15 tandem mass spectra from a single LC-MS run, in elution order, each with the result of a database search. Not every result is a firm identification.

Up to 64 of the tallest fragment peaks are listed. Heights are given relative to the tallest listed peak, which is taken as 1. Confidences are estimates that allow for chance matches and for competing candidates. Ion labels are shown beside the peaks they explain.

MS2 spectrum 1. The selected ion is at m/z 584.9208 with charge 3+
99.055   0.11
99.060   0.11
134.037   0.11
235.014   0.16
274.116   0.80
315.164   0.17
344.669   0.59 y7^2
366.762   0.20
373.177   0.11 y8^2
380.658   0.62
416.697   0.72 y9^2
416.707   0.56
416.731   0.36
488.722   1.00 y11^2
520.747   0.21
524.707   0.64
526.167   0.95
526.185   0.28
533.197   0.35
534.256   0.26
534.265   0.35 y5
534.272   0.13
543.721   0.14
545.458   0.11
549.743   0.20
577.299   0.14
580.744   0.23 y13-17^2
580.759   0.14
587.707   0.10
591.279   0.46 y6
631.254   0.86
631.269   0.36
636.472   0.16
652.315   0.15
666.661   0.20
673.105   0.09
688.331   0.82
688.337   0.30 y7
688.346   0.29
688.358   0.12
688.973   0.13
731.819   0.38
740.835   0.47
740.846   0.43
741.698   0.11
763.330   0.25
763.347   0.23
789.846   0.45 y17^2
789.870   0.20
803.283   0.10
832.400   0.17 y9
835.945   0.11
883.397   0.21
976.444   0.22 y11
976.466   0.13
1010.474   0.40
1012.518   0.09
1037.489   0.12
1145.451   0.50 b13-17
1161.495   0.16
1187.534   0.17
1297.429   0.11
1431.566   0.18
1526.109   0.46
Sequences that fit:
1. SSAGSWNSGSSGPGSTGNR 90%
Intensity explained: 26%
From protein: Fibrinogen alpha chain (FGA, P02671)
Residues whose order the peaks leave open: A3-S8, G9-S10, S15-R19

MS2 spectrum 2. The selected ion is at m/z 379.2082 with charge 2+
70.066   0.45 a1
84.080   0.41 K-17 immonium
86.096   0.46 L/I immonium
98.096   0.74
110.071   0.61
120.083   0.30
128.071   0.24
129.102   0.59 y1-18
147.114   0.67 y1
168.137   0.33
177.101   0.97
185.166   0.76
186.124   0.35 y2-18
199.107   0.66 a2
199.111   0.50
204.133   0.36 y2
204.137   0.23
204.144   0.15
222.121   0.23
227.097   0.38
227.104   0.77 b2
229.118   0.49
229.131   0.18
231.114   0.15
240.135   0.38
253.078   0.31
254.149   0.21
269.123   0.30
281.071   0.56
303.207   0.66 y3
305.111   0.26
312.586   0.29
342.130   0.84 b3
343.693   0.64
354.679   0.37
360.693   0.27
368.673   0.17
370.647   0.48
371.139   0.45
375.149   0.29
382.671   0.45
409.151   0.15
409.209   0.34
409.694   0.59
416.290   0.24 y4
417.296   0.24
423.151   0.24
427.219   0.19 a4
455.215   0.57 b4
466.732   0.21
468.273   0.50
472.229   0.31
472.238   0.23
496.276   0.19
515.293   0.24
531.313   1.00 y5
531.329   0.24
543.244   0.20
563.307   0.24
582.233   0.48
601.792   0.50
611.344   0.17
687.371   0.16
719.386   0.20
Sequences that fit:
1. (+26.02)-AEDLVGK 85%
Intensity explained: 32%
Residues whose order the peaks leave open: A1-E2

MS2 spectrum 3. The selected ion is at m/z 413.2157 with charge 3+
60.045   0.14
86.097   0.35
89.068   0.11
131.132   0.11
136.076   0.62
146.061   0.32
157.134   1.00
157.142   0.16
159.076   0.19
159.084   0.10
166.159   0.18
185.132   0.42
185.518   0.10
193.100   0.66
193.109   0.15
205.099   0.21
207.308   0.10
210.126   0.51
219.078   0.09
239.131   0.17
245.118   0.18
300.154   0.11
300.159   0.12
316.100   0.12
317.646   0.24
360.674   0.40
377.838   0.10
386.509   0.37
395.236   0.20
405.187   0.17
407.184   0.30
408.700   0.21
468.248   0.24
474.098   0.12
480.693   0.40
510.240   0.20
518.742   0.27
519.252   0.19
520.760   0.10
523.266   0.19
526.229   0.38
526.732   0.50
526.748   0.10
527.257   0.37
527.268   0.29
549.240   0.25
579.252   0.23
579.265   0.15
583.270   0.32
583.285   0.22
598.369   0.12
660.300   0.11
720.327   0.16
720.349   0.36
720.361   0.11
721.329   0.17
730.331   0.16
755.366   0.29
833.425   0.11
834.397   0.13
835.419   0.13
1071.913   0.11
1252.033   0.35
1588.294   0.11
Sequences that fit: unassigned

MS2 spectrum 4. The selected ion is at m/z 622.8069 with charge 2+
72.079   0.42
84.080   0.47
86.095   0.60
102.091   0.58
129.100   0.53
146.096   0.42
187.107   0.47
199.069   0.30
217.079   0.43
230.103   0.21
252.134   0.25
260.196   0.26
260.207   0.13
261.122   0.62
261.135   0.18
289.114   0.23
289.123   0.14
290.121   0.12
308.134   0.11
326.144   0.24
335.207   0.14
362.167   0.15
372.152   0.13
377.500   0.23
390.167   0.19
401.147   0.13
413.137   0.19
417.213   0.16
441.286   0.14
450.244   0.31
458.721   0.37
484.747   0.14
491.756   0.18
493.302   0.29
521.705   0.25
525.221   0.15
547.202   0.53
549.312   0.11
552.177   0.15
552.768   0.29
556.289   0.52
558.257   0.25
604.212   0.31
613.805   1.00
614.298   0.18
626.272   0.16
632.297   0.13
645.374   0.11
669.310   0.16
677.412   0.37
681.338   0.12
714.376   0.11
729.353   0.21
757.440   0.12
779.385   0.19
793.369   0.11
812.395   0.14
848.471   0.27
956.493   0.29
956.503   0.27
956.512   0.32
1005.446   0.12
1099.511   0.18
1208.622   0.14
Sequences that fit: unknown

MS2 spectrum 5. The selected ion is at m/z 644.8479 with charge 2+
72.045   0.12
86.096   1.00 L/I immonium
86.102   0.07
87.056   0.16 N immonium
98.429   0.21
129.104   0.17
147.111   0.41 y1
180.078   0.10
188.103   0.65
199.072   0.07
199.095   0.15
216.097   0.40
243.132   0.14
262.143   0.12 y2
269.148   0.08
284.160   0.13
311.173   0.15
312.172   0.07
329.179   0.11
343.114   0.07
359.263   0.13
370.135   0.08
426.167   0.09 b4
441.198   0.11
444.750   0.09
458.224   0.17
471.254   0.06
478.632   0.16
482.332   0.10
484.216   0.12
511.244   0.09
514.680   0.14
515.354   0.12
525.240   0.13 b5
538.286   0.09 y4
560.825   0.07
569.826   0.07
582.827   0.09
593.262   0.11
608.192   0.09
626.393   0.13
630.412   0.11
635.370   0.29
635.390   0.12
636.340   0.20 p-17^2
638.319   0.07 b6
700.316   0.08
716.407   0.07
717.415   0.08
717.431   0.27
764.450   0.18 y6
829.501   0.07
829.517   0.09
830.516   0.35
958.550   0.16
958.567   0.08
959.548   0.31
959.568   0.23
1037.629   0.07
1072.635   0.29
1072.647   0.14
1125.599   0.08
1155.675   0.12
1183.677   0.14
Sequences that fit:
1. SSNHVLIYLDK 80%

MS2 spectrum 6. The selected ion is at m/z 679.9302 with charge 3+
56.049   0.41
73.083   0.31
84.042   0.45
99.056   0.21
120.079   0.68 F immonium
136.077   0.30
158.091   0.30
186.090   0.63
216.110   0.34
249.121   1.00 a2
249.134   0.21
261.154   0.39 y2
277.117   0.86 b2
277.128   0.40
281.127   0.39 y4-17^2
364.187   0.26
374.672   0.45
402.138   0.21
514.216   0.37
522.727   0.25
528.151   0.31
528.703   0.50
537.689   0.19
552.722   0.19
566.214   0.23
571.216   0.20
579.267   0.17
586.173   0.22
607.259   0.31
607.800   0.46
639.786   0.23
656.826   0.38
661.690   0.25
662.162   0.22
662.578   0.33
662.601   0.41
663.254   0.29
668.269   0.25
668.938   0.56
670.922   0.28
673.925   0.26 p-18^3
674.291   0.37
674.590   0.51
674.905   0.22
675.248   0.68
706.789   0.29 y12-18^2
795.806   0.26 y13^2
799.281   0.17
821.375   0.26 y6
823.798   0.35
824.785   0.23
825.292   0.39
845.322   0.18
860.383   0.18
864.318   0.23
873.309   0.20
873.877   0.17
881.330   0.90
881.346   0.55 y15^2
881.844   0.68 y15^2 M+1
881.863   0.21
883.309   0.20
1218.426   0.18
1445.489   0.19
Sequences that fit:
1. FEGNC(+57.02)AEQDGSGWWMNK + a sodium ion in place of a proton (+21.982 Da) (site open) 30%

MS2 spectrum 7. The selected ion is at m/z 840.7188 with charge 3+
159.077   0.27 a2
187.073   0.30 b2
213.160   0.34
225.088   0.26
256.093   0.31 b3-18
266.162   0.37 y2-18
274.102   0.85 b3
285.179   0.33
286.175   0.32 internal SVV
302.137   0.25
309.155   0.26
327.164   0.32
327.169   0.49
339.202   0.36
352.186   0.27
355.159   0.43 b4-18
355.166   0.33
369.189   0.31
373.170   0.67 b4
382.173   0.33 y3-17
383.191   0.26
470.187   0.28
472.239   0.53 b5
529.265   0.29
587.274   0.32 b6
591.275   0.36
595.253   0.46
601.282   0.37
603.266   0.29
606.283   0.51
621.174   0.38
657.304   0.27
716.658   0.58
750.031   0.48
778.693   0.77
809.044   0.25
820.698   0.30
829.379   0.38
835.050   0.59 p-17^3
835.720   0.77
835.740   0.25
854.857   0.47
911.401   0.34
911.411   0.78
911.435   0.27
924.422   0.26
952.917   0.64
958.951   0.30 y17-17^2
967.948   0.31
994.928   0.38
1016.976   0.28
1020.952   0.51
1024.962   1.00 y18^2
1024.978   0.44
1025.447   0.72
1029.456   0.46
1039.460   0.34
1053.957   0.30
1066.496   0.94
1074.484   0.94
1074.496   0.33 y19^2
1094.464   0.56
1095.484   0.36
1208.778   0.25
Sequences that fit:
1. ADSVVDLLSYNVQGSGETTYDHK + a sodium ion in place of a proton (+21.982 Da) (site open) 40%

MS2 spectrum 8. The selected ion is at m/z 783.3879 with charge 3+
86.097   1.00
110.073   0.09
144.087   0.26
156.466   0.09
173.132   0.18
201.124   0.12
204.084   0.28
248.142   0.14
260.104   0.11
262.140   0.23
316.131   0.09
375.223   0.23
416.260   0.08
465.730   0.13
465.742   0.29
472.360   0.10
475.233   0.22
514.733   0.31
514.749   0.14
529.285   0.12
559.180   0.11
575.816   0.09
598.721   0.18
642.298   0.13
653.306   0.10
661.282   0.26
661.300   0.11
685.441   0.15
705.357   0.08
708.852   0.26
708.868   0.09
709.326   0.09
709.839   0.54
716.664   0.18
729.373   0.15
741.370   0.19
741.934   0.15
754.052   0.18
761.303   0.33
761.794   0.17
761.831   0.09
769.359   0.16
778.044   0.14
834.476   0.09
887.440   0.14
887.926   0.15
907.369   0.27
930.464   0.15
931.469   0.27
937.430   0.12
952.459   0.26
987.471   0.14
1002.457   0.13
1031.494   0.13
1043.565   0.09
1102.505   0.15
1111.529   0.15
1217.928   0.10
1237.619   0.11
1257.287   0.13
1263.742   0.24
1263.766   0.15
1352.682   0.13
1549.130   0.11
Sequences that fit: no peptide assigned

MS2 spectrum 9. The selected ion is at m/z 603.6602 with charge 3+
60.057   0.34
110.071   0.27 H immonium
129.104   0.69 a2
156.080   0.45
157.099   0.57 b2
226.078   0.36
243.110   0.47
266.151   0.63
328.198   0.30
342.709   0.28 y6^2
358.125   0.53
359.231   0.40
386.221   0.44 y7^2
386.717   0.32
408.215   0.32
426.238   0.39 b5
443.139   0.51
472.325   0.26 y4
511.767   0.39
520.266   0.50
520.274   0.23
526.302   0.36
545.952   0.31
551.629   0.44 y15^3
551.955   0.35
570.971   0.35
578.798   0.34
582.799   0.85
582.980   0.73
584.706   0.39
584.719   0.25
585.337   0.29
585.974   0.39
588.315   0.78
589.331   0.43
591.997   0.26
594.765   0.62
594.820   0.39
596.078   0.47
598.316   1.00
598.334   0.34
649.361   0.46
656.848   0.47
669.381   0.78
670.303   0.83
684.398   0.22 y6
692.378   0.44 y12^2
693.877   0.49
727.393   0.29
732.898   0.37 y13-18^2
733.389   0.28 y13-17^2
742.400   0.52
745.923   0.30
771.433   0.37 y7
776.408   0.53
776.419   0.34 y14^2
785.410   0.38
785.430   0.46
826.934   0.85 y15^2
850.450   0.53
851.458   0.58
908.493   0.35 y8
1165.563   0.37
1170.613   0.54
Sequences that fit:
1. GVTS(-18.01)VSQIFHSPDLAIR 15%
2. GVTSVS(-18.01)QIFHSPDLAIR 15%
3. GVT(-18.01)SVSQIFHSPDLAIR 5%
Same sequence; the site is what is uncertain.

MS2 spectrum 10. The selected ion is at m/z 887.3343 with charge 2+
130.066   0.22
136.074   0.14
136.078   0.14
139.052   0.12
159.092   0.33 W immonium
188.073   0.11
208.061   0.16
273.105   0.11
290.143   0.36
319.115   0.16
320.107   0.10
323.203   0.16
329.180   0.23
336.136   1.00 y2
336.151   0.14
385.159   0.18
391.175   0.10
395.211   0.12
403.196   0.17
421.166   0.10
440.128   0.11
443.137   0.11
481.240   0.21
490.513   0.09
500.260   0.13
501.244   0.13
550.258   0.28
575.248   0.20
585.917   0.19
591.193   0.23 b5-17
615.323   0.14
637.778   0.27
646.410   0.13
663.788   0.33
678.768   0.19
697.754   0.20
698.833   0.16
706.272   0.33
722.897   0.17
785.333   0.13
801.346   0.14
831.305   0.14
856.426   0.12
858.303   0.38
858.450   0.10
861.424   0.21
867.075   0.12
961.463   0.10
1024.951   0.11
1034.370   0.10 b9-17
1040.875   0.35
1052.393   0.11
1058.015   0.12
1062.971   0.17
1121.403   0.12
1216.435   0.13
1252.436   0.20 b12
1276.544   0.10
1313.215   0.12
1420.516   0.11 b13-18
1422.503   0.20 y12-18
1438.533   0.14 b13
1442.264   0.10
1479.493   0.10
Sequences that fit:
1. FEGNC(+57.02)AEQDGSGWWM 60%

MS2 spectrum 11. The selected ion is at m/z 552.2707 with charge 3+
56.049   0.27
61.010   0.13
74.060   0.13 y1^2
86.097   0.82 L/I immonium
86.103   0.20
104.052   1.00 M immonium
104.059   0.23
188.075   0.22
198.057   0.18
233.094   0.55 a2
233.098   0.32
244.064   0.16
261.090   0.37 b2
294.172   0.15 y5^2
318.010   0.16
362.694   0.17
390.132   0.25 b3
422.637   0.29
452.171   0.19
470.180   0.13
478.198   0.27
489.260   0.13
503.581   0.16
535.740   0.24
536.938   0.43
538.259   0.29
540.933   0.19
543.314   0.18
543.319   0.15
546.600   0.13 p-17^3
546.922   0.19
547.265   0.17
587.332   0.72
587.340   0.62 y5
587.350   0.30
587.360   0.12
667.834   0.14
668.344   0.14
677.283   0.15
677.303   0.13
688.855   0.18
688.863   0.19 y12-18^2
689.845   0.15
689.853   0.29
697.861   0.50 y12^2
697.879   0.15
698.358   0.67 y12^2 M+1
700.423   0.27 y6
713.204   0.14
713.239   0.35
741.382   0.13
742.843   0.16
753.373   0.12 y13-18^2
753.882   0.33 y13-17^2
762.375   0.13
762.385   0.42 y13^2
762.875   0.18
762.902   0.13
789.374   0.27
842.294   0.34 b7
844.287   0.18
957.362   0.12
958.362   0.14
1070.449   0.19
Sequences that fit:
1. MEEVEAMLLPETLK plus a sodium ion in place of a proton (+21.982 Da), site not determined 90%
From protein: Alpha-1-antichymotrypsin (SERPINA3, P01011)

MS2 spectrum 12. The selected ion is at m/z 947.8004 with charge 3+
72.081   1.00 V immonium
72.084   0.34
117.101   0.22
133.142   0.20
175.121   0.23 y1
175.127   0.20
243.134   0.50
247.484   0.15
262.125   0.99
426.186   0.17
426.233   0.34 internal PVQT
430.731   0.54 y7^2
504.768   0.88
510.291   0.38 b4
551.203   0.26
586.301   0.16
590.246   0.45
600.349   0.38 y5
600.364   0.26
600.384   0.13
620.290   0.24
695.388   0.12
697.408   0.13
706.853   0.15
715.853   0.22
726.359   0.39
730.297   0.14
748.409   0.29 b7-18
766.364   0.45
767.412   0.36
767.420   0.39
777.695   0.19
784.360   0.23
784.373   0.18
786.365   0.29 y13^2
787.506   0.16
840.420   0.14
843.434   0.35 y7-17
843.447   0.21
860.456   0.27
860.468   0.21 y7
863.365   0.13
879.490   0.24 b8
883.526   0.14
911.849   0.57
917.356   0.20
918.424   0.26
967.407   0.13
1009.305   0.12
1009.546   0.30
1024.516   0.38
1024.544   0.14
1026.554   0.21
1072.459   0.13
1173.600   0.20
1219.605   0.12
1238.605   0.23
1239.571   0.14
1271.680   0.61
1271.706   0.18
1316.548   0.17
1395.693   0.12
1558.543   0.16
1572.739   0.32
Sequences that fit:
1. (+26.02)-LLQEGQALEYVC(+57.02)PSGFYPYPVQTR 35%

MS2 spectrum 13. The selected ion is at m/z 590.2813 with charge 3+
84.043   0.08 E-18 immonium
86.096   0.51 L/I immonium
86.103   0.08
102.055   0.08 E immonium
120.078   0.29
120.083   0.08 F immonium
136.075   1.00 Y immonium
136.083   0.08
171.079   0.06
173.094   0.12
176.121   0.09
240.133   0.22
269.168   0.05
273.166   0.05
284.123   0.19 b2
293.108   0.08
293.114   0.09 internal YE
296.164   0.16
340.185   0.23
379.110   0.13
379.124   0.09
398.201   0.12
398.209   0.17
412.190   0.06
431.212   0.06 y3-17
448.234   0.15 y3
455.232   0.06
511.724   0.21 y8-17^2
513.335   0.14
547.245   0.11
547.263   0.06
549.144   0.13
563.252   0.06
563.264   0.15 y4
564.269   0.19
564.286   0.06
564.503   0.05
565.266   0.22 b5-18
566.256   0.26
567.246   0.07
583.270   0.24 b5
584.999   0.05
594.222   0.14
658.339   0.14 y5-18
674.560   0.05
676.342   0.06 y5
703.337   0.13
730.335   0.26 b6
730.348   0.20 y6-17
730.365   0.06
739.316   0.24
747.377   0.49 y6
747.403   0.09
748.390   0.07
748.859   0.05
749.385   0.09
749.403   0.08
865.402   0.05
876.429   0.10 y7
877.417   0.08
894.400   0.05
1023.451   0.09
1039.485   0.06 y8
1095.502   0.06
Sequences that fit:
1. (+26.02)-EQLGEFYEALDC(+57.02)LR 90%
Intensity explained: 49%
From protein: Alpha-1-acid glycoprotein 1 (ORM1, P02763)
Residues whose order the peaks leave open: E1-Q2, L3-E5, C12-R14

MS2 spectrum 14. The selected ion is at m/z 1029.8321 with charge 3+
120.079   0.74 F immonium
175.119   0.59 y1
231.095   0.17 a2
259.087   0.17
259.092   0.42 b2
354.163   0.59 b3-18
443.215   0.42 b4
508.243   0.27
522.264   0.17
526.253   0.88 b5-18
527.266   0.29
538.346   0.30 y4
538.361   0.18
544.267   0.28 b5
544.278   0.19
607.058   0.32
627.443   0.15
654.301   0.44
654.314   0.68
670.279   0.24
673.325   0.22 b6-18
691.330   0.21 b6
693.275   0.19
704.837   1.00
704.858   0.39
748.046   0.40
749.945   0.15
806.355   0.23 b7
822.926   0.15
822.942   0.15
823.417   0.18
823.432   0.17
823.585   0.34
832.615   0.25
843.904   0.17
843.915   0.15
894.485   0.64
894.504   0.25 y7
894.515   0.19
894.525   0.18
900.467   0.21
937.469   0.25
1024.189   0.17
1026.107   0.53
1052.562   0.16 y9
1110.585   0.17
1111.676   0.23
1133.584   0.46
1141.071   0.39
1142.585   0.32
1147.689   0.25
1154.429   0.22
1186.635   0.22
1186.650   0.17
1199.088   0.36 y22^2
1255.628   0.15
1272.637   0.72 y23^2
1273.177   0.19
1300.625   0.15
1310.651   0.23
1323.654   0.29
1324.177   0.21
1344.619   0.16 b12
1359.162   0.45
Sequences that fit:
1. EELATFDPVDNIVFN(+0.98)MAAGSAPMQLHLR 40%
2. EELATFDPVDN(+0.98)IVFNMAAGSAPMQLHLR 30%
Same sequence; the site is what is uncertain.

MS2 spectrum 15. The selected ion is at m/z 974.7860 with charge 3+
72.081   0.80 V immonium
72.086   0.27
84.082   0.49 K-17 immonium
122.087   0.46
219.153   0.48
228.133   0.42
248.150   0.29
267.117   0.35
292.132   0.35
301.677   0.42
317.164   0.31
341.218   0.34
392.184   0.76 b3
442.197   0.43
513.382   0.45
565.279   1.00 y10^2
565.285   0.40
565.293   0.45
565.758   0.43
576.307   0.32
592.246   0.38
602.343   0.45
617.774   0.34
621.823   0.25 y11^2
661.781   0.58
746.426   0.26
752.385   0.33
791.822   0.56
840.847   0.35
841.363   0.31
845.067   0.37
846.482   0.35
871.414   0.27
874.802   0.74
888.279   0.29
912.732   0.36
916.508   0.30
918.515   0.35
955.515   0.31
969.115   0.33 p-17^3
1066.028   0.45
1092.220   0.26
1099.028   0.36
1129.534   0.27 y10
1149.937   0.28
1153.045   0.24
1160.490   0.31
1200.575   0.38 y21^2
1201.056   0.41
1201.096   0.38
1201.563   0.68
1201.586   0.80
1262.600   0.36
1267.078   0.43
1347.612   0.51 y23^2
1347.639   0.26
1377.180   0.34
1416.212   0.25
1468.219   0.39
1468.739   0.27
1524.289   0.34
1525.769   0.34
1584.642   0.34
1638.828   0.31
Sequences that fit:
1. EVYMPSSIFQDDFVIPDISEPGTWK, carrying a sodium ion in place of a proton (+21.982 Da) at an undetermined site 25%

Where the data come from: Sample: Homo sapiens. Sample conditions: run type: pooled QC; method: iterative MS/MS, 8 µl injection, HSA/immunoglobulin depleted. The enzyme used for digestion was trypsin. Acquired with CID fragmentation.